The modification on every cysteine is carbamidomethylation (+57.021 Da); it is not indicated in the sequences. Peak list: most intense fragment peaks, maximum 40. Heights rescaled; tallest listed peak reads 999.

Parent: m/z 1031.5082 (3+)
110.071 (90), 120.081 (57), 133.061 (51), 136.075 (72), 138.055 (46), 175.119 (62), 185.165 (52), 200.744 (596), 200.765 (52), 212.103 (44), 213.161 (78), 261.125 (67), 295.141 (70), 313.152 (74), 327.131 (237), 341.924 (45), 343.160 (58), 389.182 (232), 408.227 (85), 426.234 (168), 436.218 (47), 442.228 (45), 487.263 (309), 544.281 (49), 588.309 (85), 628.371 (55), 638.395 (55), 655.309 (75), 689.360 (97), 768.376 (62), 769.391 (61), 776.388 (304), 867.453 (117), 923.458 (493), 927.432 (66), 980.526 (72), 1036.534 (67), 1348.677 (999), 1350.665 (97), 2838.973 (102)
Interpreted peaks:
| m/z | ion |
|---|---|
| 175.119 | y1 |
| 487.263 | y5 |
| 588.309 | y6 |
| 689.360 | y7 |
| 776.388 | y8 |
| 923.458 | y9 |
| 1036.534 | y10 |
| 1348.677 | y14 |
| 213.161 | b2 |
| 867.453 | b8 |
| 980.526 | b9 |
| 185.165 | a2 |
| 212.103 | int(PN) |
| 295.141 | int(PSQ-18) |
| 313.152 | int(PSQ) |
| 327.131 | int(NDP) |
| 343.160 | int(IND) |
| 426.234 | int(PSQL) |
| 442.228 | int(VIND) |
| 120.081 | imm F |
| 136.075 | imm Y |
ID: IVINDPSQLPNDYSSTPGGTLFSTTPGGTR
Est. probability: 90%
Elemental formula: C134H210N36O48
Cleavages seen: 11 of 29
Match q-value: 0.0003
Source protein: Eukaryotic translation initiation factor 4E-binding protein 1 (LOC725039, A0A7M7GYW5)
Species: Apis mellifera
Precursor neutral mass: 3091.503 Da
Order not fixed by the main ion series: I1-V2, I3-Q8, P10-T16, P17-T20, P26-T29

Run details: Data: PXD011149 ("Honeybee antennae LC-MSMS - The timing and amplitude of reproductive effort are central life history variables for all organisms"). Sample species: Apis mellifera. Protein cleavage by trypsin. Acquisition was done on Q Exactive.